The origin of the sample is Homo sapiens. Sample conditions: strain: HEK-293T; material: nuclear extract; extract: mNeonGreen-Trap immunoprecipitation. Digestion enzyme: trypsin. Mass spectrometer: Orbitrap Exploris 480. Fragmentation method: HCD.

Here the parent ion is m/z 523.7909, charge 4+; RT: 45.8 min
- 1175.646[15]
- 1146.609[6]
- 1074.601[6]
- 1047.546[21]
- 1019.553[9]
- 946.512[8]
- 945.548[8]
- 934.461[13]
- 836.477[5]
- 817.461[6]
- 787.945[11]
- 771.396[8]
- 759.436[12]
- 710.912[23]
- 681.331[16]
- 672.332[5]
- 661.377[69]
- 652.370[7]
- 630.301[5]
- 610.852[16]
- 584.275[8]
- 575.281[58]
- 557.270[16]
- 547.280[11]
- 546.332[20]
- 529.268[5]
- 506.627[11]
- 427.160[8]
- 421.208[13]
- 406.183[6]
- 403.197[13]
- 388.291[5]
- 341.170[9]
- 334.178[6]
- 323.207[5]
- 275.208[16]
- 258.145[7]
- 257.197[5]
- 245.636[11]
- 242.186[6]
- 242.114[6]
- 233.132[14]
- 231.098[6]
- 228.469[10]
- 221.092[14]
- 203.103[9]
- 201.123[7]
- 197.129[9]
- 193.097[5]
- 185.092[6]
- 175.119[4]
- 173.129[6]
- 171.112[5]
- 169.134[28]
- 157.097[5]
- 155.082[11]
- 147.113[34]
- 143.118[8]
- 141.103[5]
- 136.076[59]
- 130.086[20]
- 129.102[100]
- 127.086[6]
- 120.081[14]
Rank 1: YGLSPGPVTESTRPVYLKK
Est. probability: 0.99
PTMs: none | Elemental formula: C96H154N24O28 | Calculated monoisotopic mass: 2091.1364 Da | Bond coverage: 12 of 18 | Protein match: Inner nuclear membrane protein Man1 (LEMD3, Q9Y2U8) | Residues the ladder does not order: Y1-G2, S11-Y16
Fragment matches:
  127.086 internal-PG-CO
  129.102 y1-H2O
  130.086 y1-NH3
  136.076 immonium Y
  143.118 internal-GL-CO
  147.113 y1
  155.082 internal-PG
  157.097 internal-SP-CO
  169.134 internal-PV-CO
  171.112 internal-GL
  173.129 internal-LS-CO
  185.092 internal-SP
  193.097 a2
  197.129 internal-PV
  201.123 internal-LS
  203.103 internal-TE-CO
  221.092 b2
  231.098 internal-TE
  242.114 internal-SPG
  242.186 internal-LK
  257.197 y2-H2O
  258.145 internal-GLS
  275.208 y2
  334.178 b3
  388.291 y3
  403.197 b4-H2O
  421.208 b4
  506.627 y13^3+
  546.332 y9^2+
  557.270 b6-H2O
  575.281 b6
  610.852 y10^2+
  652.370 y11-H2O^2+
  661.377 y11^2+
  672.332 b7
  710.912 y12^2+
  759.436 y13^2+
  771.396 b8
  787.945 y14^2+
  836.477 y15^2+